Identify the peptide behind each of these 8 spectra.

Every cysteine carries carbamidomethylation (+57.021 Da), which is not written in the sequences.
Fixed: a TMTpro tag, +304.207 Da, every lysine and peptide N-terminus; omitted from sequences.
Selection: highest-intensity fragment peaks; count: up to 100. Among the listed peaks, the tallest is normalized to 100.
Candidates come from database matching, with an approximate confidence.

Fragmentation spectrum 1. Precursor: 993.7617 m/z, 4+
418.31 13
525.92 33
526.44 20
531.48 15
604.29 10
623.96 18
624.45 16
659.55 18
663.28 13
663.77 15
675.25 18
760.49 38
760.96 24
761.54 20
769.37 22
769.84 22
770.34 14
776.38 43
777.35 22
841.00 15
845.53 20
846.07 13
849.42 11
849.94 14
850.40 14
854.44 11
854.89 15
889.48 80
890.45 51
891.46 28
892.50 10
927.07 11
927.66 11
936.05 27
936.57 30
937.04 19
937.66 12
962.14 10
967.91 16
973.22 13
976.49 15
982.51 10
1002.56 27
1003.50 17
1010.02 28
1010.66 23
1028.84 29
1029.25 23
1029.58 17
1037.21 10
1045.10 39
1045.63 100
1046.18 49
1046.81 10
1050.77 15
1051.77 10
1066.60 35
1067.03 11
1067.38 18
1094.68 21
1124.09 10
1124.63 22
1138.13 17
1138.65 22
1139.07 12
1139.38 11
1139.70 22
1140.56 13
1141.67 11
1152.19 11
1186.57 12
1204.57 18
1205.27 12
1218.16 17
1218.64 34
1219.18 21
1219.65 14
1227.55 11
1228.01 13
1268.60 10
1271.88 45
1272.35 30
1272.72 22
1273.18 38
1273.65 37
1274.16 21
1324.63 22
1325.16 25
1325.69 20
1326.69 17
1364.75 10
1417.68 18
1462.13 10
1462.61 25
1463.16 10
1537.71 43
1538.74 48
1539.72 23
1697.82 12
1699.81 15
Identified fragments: 604.29 (y5) | 675.25 (y6 +A) | 776.38 (y7 +T) | 889.48 (y8 +L) | 1002.56 (y9 +I) | 1139.70 (y10 +H) | 1268.60 (y11 +E) | 1537.71 (y14 +PDG) | 1697.82 (y15 +C) | 849.42 (y15²⁺) | 418.31 (b1 +L) | 531.48 (b2 +I) | 1050.77 (b4 +SK) | 525.92 (b4²⁺) | 623.96 (b6²⁺ +PV) | 659.55 (b7²⁺ +A) | 760.49 (b9²⁺ +SD) | 936.05 (b12²⁺ +STY) | 1045.10 (b14²⁺ +FA) | 1138.13 (b15²⁺ +W) | 1218.64 (b16²⁺ +C) | 1066.60 (b23³⁺) | 777.35 (y7+i) | 890.45 (y8+i) | 1003.50 (y9+i) | 1140.56 (y10+i) | 1538.74 (y14+i)
Possible sequences:
1. LISKPVASDSTYFAWCPDGEHILTATCAPR, probability 99%
Share of listed intensity explained: 34%; Source protein: Eukaryotic translation initiation factor 2A (EIF2A, Q9BY44)

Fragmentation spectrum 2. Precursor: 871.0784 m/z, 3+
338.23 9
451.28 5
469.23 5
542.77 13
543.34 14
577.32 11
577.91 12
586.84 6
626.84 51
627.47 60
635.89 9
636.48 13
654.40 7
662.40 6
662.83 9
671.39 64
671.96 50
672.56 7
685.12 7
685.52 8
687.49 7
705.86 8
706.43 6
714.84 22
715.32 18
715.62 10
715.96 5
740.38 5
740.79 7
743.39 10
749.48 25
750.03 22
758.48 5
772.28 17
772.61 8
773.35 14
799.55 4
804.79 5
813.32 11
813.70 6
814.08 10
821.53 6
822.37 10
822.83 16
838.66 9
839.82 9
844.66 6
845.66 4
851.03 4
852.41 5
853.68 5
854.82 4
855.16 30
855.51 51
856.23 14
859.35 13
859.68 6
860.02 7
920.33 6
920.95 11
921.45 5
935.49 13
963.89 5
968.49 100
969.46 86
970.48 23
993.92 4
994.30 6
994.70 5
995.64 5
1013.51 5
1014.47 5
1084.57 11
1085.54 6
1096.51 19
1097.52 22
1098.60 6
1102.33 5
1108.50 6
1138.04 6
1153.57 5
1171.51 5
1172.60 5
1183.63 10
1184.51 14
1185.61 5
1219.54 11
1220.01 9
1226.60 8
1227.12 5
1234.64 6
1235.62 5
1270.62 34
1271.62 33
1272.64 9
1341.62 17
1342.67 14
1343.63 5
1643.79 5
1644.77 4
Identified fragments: 338.23 (y2 +YR) | 469.23 (y3 +M) | 772.28 (y6 +SSE) | 968.49 (y8 +PV) | 1096.51 (y9 +Q) | 1183.63 (y10 +S) | 635.89 (y11²⁺ +S) | 654.40 (b3 +DSF) | 1013.51 (b7) | 1084.57 (b8 +A) | 542.77 (b8²⁺) | 1171.51 (b9 +S) | 714.84 (b12²⁺ +VAS) | 758.48 (b13²⁺ +S) | 1643.79 (b14 +Q) | 822.83 (b14²⁺) | 920.95 (b16²⁺ +PV) | 963.89 (b17²⁺ +S) | 1219.54 (b21²⁺) | 451.28 (y3-H2O) | 1153.57 (b9-H2O) | 705.86 (b12-H2O²⁺) | 749.48 (b13-H2O²⁺) | 626.84 (y11-H2O²⁺ or b10-H2O²⁺) | 671.39 (y12²⁺ or b11²⁺) | 1270.62 (y11 or b10) | 1341.62 (y12 or b11) | 1085.54 (b8+i) | 1172.60 (b9+i) | 1644.77 (b14+i)
Possible sequences:
1. DSFGSSQASVASSQPVSSEMYR, probability 99%
Share of listed intensity explained: 38%; Source protein: Disabled homolog 2 (DAB2, P98082)

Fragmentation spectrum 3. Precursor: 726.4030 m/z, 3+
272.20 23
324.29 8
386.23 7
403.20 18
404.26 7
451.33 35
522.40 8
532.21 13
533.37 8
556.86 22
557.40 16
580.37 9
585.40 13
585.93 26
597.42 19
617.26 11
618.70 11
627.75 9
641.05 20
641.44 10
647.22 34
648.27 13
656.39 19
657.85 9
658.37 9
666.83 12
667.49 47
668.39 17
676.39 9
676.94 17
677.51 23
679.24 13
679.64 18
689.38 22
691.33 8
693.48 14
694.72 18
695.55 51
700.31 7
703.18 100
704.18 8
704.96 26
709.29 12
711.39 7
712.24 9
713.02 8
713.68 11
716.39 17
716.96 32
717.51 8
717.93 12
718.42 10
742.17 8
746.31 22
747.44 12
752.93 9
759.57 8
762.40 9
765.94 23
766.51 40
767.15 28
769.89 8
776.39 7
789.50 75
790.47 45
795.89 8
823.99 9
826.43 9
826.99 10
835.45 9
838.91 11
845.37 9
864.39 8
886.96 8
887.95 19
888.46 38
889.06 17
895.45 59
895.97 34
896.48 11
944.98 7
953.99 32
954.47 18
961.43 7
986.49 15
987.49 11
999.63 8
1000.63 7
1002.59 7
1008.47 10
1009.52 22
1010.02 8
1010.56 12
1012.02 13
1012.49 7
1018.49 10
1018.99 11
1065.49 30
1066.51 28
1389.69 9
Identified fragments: 272.20 (y2 +PR) | 403.20 (y3 +M) | 532.21 (y4 +E) | 647.22 (y5 +D) | 324.29 (y5²⁺) | 746.31 (y6 +V) | 845.37 (y7 +V) | 1008.47 (y8 +Y) | 1065.49 (y9 +G) | 676.39 (b4) | 789.50 (b5 +I) | 999.63 (b7 +PL) | 556.86 (b8²⁺ +L) | 585.40 (b9²⁺ +G) | 666.83 (b10²⁺ +Y) | 716.39 (b11²⁺ +V) | 765.94 (b12²⁺ +V) | 888.46 (b14²⁺ +DE) | 953.99 (b15²⁺ +M) | 386.23 (y3-NH3) | 648.27 (y5+i) | 747.44 (y6+i) | 790.47 (b5+i)
Possible sequences:
1. AQATIPLLGYVVDEMPR, probability 99%
Share of listed intensity explained: 28%; Source protein: FYVE, RhoGEF and PH domain-containing protein 4 (FGD4, Q96M96)

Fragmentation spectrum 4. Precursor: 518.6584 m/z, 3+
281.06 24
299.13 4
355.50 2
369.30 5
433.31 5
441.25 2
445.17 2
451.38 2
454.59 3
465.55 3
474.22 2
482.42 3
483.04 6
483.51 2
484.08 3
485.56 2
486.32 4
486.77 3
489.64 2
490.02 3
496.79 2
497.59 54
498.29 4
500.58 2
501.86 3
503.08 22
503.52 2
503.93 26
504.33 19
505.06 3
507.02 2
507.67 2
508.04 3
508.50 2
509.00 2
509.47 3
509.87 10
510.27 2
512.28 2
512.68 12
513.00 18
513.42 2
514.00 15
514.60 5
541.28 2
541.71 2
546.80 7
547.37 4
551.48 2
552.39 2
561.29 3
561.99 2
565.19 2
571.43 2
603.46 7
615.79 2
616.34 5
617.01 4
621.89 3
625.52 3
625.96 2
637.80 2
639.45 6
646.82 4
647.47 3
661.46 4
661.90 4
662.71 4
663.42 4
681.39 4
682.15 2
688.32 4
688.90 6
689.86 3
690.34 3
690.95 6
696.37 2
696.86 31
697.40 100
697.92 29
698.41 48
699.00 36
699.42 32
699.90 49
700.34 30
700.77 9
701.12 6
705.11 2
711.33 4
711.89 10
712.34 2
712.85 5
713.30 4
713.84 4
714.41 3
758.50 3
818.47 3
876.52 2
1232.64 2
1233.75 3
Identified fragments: 603.46 (b5²⁺) | 513.00 (parent-H2O³⁺)
Possible sequences:
1. QKLNLSSR, probability 90%
Share of listed intensity explained: 3%; Source protein: Myosin-10 (MYH10, P35580)

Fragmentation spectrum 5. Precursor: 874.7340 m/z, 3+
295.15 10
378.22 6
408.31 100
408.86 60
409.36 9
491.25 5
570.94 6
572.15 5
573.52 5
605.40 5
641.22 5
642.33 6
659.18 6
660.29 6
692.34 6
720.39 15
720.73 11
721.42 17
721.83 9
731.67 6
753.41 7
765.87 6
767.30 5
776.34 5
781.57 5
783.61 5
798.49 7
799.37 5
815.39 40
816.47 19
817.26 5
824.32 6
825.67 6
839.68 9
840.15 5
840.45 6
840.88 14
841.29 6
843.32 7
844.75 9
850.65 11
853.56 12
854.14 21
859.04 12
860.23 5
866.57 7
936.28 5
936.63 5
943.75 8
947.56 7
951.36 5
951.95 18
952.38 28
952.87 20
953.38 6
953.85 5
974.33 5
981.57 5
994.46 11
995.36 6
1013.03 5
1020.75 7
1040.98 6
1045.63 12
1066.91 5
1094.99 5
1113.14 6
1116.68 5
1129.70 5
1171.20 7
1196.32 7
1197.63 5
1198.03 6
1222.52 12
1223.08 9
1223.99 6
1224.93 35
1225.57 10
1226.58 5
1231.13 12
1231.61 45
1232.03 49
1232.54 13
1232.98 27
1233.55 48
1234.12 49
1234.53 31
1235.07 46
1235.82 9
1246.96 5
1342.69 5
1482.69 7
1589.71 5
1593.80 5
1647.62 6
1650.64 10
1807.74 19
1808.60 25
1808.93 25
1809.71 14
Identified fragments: 295.15 (y4²⁺) | 815.39 (y6 +PE) | 408.31 (y6²⁺) | 952.38 (y15²⁺) | 491.25 (b1 +W) | 605.40 (b2 +N) | 720.39 (b3 +D) | 994.46 (b5 +NC) | 1807.74 (b12) | 952.87 (b13²⁺ +P) | 1224.93 (b17²⁺) | 692.34 (a3) | 816.47 (y6+i) | 995.36 (b5+i) | 1808.60 (b12+i)
Possible sequences:
1. WNDNCPSWNTIDPEERER, probability 90%
Share of listed intensity explained: 27%; Source protein: Calpain-2 catalytic subunit (CAPN2, P17655)

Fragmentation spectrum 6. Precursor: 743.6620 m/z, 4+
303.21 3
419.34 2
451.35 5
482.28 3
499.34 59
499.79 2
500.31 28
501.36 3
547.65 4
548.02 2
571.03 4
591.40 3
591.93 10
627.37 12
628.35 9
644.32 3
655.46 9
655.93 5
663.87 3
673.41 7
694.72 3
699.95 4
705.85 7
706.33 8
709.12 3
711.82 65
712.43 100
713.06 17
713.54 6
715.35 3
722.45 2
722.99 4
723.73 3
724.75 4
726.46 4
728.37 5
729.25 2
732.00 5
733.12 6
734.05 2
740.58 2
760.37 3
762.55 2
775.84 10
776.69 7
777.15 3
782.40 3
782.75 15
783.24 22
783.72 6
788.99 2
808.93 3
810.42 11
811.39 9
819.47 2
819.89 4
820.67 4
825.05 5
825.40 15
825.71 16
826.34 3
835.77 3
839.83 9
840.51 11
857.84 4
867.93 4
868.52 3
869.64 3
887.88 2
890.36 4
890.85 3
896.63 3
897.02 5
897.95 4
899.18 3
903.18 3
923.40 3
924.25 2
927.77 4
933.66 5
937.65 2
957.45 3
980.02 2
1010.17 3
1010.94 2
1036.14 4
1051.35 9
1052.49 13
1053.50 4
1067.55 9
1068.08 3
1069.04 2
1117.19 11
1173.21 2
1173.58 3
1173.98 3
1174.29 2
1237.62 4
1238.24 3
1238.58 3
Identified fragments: 303.21 (y2 +QR) | 499.34 (y4 +PV) | 627.37 (y5 +Q) | 740.58 (y6 +L) | 775.84 (y15²⁺) | 655.46 (b6²⁺) | 712.43 (b7²⁺ +L) | 1067.55 (b15²⁺) | 839.83 (b10²⁺ or y7)
Possible sequences:
1. VKEESQLPGTGGPEDVLQPVQR, probability 99%
Share of listed intensity explained: 29%; Source protein: A-kinase anchor protein 12 (AKAP12, Q02952)

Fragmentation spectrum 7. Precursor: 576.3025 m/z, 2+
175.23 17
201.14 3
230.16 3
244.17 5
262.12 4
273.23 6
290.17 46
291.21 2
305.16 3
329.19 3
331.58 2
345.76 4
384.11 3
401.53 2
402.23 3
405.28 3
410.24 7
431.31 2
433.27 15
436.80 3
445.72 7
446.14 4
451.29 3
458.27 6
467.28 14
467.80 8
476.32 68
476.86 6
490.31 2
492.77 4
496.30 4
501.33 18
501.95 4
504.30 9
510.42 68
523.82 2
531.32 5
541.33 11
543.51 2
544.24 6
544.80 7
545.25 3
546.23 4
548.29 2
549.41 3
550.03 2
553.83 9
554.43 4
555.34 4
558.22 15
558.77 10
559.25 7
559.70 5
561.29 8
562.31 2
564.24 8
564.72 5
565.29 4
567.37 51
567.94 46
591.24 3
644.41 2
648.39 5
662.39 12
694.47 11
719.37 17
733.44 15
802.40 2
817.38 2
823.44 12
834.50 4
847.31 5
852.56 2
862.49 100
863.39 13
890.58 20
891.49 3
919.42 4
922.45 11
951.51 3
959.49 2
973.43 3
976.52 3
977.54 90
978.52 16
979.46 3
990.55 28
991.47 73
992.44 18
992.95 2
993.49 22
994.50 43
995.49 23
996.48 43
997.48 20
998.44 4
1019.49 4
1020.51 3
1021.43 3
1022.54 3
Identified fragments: 175.23 (y1 +R) | 290.17 (y2 +D) | 490.31 (y4 +AE) | 561.29 (y5 +A) | 648.39 (y6 +S) | 719.37 (y7 +A) | 433.27 (b1 +Q) | 504.30 (b2 +A) | 662.39 (b4 +SA) | 733.44 (b5 +A) | 862.49 (b6 +E) | 977.54 (b7 +D) | 402.23 (y3-NH3) | 544.24 (y5-NH3) | 644.41 (b4-H2O) | 959.49 (b7-H2O) | 405.28 (a1) | 476.32 (a2) | 834.50 (a6) | 567.37 (parent-H2O²⁺) | 562.31 (y5+i) | 863.39 (b6+i) | 978.52 (b7+i)
Possible sequences:
1. QASAAEDR, probability 99%
Share of listed intensity explained: 41%; Source protein: Lamin-B2 (LMNB2, Q03252)

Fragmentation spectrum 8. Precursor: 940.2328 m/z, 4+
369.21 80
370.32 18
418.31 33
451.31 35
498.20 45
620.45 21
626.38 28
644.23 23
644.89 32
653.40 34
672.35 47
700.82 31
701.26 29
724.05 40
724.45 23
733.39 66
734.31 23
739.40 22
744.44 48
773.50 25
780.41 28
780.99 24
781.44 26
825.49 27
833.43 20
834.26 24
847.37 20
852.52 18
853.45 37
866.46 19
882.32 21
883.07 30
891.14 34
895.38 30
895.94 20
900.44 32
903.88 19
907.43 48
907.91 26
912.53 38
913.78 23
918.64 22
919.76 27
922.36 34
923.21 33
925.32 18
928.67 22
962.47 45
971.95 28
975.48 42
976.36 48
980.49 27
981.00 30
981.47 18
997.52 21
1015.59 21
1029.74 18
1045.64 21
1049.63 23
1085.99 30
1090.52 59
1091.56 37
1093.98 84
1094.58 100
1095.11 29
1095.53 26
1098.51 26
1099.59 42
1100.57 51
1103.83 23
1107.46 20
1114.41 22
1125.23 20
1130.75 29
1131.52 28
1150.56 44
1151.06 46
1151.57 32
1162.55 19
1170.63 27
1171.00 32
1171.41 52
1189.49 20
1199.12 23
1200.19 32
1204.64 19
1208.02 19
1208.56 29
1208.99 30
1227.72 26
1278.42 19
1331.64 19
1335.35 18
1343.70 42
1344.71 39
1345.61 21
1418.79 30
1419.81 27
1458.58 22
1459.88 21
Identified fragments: 369.21 (y3 +PPR) | 498.20 (y4 +E) | 626.38 (y5 +Q) | 739.40 (y6 +L) | 852.52 (y7 +L) | 1015.59 (y8 +Y) | 1189.49 (y10 +SS) | 1343.70 (y12 +PG) | 672.35 (y12²⁺) | 1458.58 (y13 +D) | 900.44 (y16²⁺ +NLL) | 1049.63 (y19²⁺ +EAV) | 1171.00 (y21²⁺ +QN) | 733.39 (b4) | 962.47 (b6 +TQ) | 1090.52 (b7 +Q) | 1204.64 (b8 +N) | 1418.79 (b10 +TI) | 980.49 (b15²⁺) | 1093.98 (b17²⁺ +NL) | 1151.06 (b18²⁺ +L) | 1208.56 (b19²⁺ +D) | 997.52 (y8-H2O) | 1199.12 (b19-H2O²⁺) | 370.32 (y3+i) | 734.31 (b4+i) | 1091.56 (b7+i) | 1344.71 (y12+i) | 1419.81 (b10+i)
Possible sequences:
1. EDAITQQNTIQNEAVNLLDPGSSYLLQEPPR, probability 99%
Share of listed intensity explained: 33%; Source protein: PRKC apoptosis WT1 regulator protein (PAWR, Q96IZ0)

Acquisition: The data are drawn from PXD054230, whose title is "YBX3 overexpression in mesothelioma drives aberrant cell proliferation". Sample: Homo sapiens. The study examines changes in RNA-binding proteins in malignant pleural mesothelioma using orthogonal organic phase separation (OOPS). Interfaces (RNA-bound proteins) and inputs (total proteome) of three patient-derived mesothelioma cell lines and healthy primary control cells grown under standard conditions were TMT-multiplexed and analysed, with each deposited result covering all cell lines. Sample details: material: cultured cells; mixed conditions: mesothelioma patient-derived cell lines 7T, 8T, 13T and healthy primary control cells. Protein digestion was performed with trypsin. Mass spectrometer: Orbitrap Fusion Lumos. Fragmentation method: CID. Low-resolution MS/MS; allow 0.5 m/z on fragment masses.